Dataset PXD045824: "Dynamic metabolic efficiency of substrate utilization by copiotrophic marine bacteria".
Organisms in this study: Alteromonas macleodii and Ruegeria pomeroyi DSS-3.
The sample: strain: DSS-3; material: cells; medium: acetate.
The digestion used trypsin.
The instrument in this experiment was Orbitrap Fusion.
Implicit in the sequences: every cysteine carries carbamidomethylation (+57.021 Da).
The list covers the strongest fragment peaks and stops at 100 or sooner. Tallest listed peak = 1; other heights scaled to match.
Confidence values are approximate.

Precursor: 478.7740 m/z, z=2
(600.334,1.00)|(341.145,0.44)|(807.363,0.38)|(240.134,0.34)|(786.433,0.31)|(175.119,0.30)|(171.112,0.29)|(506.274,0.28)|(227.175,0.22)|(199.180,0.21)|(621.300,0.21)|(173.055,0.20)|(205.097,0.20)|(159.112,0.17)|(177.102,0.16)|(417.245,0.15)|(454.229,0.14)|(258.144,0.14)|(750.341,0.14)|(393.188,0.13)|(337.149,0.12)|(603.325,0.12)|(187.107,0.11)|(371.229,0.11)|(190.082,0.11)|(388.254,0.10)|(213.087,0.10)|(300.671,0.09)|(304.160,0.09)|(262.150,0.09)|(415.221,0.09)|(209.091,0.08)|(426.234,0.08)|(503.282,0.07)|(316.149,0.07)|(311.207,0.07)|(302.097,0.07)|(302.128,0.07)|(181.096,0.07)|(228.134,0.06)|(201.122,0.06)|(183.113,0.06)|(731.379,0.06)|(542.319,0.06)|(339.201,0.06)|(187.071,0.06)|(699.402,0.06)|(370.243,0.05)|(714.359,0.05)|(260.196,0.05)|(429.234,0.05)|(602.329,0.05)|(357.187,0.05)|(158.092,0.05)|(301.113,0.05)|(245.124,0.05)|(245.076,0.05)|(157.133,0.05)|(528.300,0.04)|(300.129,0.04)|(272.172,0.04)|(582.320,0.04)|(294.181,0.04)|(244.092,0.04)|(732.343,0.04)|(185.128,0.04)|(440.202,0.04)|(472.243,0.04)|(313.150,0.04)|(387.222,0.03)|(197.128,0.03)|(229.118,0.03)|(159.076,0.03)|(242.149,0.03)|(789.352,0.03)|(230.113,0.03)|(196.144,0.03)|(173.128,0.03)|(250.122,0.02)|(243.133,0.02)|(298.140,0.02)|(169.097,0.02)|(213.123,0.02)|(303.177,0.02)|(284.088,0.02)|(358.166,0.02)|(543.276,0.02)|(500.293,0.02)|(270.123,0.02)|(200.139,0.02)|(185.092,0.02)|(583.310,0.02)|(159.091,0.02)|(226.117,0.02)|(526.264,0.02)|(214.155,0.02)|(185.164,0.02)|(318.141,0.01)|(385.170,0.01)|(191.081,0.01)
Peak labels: 171.112 -> b2, 240.134 -> b3-H2O, 258.144 -> b3, 260.196 -> y2, 300.671 -> y5^2+, 339.201 -> b4-H2O, 341.145 -> PDQ internal, 370.243 -> y3-H2O, 371.229 -> y3-NH3, 388.254 -> y3, 454.229 -> PDQL internal, 503.282 -> y4, 582.320 -> y5-H2O, 583.310 -> y5-NH3, 600.334 -> y5, 699.402 -> y6, 786.433 -> y7
Suggested sequence: GISVPDQLK (0.99)
Modified residues: none | Molecular formula: C42H73N11O14 | Theoretical neutral mass: 955.5338 Da | Bond coverage: 6 of 8 | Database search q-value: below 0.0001 | Protein: Transcriptional regulator, LacI family (SPOA0252, Q5LKX7) | Position in protein: 273-281 | Organism: Ruegeria pomeroyi | Observed mass: 955.533 Da
Apparently also in the isolation window: FGEDLMSR (2+, m/z 477.72): 175.119 -> y1, 205.097 -> b2, 262.150 -> y2, 393.188 -> y3, 506.274 -> y4, 621.300 -> y5, 750.341 -> y6, 807.363 -> y7